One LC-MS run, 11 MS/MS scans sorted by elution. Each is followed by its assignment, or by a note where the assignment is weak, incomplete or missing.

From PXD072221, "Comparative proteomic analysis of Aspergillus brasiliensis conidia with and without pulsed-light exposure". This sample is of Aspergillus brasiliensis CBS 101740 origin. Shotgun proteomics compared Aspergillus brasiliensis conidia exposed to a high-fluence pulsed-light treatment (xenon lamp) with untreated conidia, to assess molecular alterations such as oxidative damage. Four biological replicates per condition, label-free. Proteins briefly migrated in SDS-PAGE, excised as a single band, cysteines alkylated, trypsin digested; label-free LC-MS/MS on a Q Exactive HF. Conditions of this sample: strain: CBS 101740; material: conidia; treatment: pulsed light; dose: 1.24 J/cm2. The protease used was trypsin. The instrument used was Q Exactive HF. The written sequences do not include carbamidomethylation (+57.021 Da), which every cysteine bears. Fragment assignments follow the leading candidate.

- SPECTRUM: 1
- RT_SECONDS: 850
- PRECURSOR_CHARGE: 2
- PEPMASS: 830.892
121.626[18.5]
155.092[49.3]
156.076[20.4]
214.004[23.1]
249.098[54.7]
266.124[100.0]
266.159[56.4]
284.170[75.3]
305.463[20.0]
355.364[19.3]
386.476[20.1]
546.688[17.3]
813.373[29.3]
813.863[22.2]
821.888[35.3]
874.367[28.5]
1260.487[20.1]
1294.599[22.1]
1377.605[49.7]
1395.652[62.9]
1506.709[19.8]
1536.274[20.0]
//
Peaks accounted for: no ion series assigned
Putative peptide: no peptide assigned
Neutral mass: 1659.769 Da

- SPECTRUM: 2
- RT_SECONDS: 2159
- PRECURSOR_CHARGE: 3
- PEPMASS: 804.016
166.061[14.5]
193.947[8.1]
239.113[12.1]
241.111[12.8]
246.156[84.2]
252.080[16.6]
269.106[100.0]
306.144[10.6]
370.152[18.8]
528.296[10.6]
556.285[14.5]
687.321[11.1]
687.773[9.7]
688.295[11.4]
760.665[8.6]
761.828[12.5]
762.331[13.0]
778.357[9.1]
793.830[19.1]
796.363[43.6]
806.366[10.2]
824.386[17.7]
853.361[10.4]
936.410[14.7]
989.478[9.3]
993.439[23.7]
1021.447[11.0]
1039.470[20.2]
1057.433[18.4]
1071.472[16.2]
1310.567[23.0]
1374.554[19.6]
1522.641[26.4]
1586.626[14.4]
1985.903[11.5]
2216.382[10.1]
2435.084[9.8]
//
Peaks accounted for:
mz,ion
246.156,y2
796.363,y8
1057.433,y11
1374.554,y14
1586.626,y16
793.830,y16^2
1071.472,y21^2
269.106,b2
370.152,b3
687.321,b6
824.386,b7
778.357,y8-H2O
936.410,y10-CH4SO
993.439,y11-CH4SO
1310.567,y14-CH4SO
761.828,y16-CH4SO^2
853.361,y17-H2O^2
1039.470,y21-CH4SO^2
806.366,b7-H2O
241.111,a2
239.113,int HT
306.144,int TFG
762.331,y16-CH4SO^2 isotope
Putative peptide: MHTFGLHPDGP[+15.9949]FGGM[+15.9949]GGSAYDAR, very low; else MHTFGLHP[+15.9949]DGPFGGM[+15.9949]GGSAYDAR, very low
Localization is not certain.
Neutral mass: 2409.026 Da

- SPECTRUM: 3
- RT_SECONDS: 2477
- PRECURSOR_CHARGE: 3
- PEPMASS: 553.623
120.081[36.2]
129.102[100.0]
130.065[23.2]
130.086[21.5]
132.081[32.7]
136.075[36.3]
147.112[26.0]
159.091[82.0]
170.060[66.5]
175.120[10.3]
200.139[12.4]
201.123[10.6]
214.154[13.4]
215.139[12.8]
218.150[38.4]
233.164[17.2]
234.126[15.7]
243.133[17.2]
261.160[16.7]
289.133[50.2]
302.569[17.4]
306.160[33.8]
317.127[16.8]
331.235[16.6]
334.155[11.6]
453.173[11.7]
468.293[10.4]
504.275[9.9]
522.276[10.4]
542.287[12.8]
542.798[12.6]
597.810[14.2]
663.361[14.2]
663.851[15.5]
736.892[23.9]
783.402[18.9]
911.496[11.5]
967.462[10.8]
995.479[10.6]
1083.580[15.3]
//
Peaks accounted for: no ion series assigned
Putative peptide: no peptide assigned
Neutral mass: 1657.847 Da

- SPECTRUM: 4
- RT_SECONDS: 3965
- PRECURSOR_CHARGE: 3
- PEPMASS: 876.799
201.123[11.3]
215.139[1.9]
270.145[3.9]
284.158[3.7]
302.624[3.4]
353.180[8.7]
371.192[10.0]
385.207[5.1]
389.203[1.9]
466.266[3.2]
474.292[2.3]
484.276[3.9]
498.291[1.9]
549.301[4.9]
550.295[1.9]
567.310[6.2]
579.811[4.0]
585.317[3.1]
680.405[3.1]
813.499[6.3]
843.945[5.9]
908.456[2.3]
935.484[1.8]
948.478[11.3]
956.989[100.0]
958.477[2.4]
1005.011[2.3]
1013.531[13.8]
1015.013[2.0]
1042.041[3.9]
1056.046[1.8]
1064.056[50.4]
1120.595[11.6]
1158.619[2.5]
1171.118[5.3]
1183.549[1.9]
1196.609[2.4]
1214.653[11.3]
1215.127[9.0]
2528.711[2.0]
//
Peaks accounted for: no ion series assigned
Putative peptide: not identified
Neutral mass: 2627.375 Da

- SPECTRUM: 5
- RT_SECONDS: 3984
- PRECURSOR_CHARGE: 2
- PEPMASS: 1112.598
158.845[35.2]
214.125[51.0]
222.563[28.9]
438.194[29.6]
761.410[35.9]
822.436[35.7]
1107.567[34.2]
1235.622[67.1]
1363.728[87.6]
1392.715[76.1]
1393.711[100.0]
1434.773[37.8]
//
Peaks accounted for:
mz,ion
822.436,y8
1107.567,y11
1235.622,y12
1363.728,y13
1434.773,y14
Putative peptide: VQGYLDLAKQEGVSVYLGGAR as its M+1 isotope, high
Elemental formula: C99H159N27O31 | Monoisotopic mass: 2222.1695 Da | Explained intensity: 42% | Protein's organism: Aspergillus brasiliensis | Neutral mass: 2223.181 Da (M+1 peak)

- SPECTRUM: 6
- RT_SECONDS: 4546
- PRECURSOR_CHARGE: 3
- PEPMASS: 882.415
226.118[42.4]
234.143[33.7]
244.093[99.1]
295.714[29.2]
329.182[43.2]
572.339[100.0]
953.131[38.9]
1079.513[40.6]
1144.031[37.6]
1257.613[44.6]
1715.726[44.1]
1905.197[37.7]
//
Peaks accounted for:
mz,ion
234.143,y2
572.339,y5
1079.513,y17^2
1144.031,y18^2
244.093,b3
226.118,int PQ
329.182,int QIS
Putative peptide: DAGIEFSEVRYPYDENWPQISK as its M+2 isotope, low
Neutral mass: 2644.223 Da (M+2 peak)

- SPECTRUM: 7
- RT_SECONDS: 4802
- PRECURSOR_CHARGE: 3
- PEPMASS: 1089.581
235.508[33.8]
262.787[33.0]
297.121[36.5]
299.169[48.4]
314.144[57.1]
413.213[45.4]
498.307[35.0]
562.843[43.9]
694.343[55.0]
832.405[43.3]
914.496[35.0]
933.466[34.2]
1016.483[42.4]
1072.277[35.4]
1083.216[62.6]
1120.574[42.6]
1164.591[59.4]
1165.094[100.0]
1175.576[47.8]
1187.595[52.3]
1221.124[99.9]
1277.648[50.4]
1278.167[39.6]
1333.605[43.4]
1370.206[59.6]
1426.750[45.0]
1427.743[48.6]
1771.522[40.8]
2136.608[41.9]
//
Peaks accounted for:
mz,ion
832.405,y8
914.496,y17^2
1164.591,y22^2
1221.124,y23^2
1370.206,y26^2
1426.750,y27^2
314.144,b4
413.213,b5
297.121,b4-NH3
694.343,b8-NH3
1083.216,prec-NH3^3
299.169,int INA
1165.094,y22^2 isotope
Putative peptide: QGGAVINALLAQDADVEILAVTRNPQSGTSQK as its M+2 isotope, low
Neutral mass: 3265.721 Da (M+2 peak)

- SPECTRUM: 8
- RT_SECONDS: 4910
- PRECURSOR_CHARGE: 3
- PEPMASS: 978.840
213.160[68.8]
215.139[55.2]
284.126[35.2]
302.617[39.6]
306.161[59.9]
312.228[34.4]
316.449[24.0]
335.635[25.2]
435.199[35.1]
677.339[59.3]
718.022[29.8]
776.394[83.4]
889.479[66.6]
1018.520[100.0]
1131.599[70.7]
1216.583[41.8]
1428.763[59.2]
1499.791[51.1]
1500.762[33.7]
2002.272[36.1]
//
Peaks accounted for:
mz,ion
306.161,y2
435.199,y3
677.339,y5
776.394,y6
889.479,y7
1018.520,y8
1131.599,y9
213.160,b2
312.228,b3
1428.763,b13
Putative peptide: IVVFVNKVDAIDDPEM[+15.9949]LELVELEMR as its M+2 isotope, high
Elemental formula: C130H214N30O42S2 | Monoisotopic mass: 2931.4973 Da | Explained intensity: 63% | Protein's organism: Aspergillus brasiliensis | Neutral mass: 2933.498 Da (M+2 peak)

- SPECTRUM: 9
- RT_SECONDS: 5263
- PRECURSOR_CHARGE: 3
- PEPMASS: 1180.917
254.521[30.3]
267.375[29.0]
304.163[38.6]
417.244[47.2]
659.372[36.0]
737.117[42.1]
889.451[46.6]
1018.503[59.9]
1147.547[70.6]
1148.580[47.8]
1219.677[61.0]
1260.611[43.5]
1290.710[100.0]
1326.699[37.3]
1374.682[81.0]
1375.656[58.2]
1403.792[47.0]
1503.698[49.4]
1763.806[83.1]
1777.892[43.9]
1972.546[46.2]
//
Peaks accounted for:
mz,ion
304.163,y2
417.244,y3
659.372,y5
889.451,y7
1018.503,y8
1147.547,y9
1260.611,y10
1374.682,y11
1503.698,y12
1763.806,y14
1219.677,b11
1290.710,b12
1403.792,b13
Putative peptide: KPYLLDASFLAAIEEDPYENLEETEELLER as its M+1 isotope, high
Elemental formula: C159H243N35O56 | Monoisotopic mass: 3538.7243 Da | Explained intensity: 70% | Protein's organism: Aspergillus brasiliensis | Neutral mass: 3539.729 Da (M+1 peak)

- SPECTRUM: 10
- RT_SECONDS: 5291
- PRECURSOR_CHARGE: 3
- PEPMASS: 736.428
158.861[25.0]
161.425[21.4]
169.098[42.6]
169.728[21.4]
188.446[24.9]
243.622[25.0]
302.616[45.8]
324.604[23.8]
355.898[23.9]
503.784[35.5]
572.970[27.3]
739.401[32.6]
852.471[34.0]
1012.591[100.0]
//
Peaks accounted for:
mz,ion
1012.591,y9
169.098,b2
739.401,b7
852.471,b8
Putative peptide: APIQISELATAVPALLETIQK as its M+1 isotope, low
Neutral mass: 2206.262 Da (M+1 peak)

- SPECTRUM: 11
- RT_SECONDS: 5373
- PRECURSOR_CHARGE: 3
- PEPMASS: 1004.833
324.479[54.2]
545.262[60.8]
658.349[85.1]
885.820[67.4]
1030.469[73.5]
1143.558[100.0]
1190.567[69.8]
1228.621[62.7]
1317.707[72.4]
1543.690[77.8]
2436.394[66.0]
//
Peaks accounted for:
mz,ion
545.262,y5
658.349,y6
1030.469,y10
1143.558,y11
1228.621,y23^2
Putative peptide: LDPTESINNMGTLVVHFLDAADLPSADR as its M+1 isotope, low
Neutral mass: 3011.477 Da (M+1 peak)